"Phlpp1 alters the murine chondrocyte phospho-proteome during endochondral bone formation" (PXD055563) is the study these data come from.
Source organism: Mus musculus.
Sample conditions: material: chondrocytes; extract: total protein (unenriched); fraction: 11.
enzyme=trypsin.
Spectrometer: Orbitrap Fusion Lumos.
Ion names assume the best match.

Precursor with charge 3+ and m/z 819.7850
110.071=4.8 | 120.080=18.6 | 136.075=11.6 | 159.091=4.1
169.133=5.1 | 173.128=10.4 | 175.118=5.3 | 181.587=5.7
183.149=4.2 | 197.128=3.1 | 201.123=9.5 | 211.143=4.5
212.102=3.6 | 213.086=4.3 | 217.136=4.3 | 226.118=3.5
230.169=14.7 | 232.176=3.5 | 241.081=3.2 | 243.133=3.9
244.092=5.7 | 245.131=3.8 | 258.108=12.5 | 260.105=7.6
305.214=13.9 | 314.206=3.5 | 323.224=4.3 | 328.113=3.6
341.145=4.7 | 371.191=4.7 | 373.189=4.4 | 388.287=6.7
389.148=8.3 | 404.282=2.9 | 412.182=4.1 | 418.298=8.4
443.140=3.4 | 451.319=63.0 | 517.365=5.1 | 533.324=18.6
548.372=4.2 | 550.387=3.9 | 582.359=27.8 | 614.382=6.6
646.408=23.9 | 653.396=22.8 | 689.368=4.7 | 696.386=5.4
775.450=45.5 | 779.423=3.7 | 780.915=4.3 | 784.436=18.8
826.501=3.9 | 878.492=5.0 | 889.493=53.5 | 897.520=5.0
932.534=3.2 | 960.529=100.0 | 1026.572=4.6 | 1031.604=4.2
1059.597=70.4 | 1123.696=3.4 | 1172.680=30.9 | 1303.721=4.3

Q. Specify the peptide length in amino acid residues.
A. Length: 16 residues.

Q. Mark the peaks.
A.
| m/z | ion |
|---|---|
| 451.319 | y1 |
| 582.359 | y2 |
| 653.396 | y3 |
| 784.436 | y4 |
| 897.520 | y5 |
| 418.298 | b1 |
| 533.324 | b2 |
| 646.408 | b3 |
| 775.450 | b4 |
| 889.493 | b5 |
| 960.529 | b6 |
| 1059.597 | b7 |
| 1172.680 | b8 |
| 1303.721 | b9 |
| 932.534 | a6 |
| 1031.604 | a7 |
| 217.136 | int(LM-28) |
| 243.133 | int(LE) |
| 244.092 | int(EN) |
| 245.131 | int(LM) |
| 258.108 | int(QE) |
| 260.105 | int(MQ) |
| 371.191 | int(QEL) |
| 373.189 | int(LMQ) |
| 389.148 | int(MQE) |
| 305.214 | cleaved tag |

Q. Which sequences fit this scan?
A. [TMTpro]-LDLENAVLMQELMAMK[TMTpro]
Estimated probability: 0.99